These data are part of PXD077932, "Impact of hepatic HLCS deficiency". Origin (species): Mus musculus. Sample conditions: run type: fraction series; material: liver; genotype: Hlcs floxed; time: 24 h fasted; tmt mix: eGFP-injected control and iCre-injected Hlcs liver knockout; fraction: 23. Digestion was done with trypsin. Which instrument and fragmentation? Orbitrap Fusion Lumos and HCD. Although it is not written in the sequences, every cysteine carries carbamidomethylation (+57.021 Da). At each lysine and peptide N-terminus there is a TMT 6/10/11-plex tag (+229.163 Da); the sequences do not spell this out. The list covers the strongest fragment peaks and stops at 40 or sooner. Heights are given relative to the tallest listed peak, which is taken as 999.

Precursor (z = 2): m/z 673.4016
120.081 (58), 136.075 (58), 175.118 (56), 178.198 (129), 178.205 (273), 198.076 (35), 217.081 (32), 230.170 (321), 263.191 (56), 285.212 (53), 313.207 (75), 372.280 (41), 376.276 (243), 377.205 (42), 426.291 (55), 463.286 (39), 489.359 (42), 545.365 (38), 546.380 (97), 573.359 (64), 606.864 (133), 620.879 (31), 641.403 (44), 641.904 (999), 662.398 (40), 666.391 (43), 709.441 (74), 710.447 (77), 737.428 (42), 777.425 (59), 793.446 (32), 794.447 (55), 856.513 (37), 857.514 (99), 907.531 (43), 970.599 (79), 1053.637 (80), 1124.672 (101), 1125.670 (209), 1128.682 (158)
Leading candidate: M(+15.99)LFYGLK
Confidence: 0.99
Other candidates: n/a
Molecular formula: C59[13C]8H106N10[15N]2O14S
Mass error: +0.4 ppm
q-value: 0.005
From protein: Long-chain fatty acid transport protein 5 (Slc27a5, Q4LDG0)
Residues: 96-102
Species: Mus musculus
Precursor neutral mass: 1344.789 Da
Peak assignments:
376.276 → y1
489.359 → y2
546.380 → y3
709.441 → y4
856.513 → y5
377.205 → b1
426.291 → b2-CH4SO
573.359 → b3-CH4SO
793.446 → b5-CH4SO
641.403 → precursor-CH4SO++
120.081 → F immonium
136.075 → Y immonium
230.170 → intact tag